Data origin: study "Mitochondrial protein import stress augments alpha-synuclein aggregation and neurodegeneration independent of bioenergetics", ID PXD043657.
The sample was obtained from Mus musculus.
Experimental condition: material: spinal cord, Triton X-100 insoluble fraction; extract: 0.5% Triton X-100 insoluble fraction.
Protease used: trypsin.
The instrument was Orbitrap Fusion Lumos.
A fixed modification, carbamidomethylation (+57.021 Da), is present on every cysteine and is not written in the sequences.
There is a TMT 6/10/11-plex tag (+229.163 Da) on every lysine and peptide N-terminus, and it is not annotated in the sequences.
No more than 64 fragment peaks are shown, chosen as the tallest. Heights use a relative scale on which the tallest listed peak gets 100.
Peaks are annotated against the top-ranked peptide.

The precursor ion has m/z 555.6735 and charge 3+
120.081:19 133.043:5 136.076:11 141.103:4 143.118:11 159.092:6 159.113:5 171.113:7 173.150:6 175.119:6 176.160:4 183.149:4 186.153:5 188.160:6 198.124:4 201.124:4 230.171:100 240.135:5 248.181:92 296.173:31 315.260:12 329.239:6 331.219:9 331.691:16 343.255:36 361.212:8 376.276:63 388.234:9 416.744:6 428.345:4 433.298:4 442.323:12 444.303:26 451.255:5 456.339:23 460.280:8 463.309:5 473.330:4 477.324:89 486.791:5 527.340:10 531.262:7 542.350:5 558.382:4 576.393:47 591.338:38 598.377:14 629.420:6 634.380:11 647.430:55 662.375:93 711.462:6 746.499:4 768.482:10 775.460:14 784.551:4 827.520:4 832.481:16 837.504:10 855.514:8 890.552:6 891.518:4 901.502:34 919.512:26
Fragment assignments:
y1+ +K: 376.276
y2+ +T: 477.324
y3+ +V: 576.393
y4+ +A: 647.430
y5+ +V: 746.499
y7+ +GS: 890.552
b1+ +T: 331.219
b2+ +L: 444.303
b3+ +M(ox): 591.338
b4+ +A: 662.375
b5+ +L: 775.460
b6+ +G: 832.481
b7+ +S: 919.512
y3-H2O+: 558.382
y4-H2O+: 629.420
b3-CH4SO+: 527.340
b4-CH4SO+: 598.377
b5-CH4SO+: 711.462
b6-CH4SO+: 768.482
b7-CH4SO+: 855.514
b7-H2O+: 901.502
a4+: 634.380
a7+: 891.518
int LG-CO: 143.118
int LG: 171.113
int VT: 201.124
tag ion: 230.171
Possible sequences:
#1 TLM(ox)ALGSVAVTK, 0.99
Modified residues: oxidation on M3
Molecular formula: C68[13C]8H135N15[15N]2O21S
Theoretical neutral mass: 1663.9948 Da
Matched intensity: 63%
Organism: Mus musculus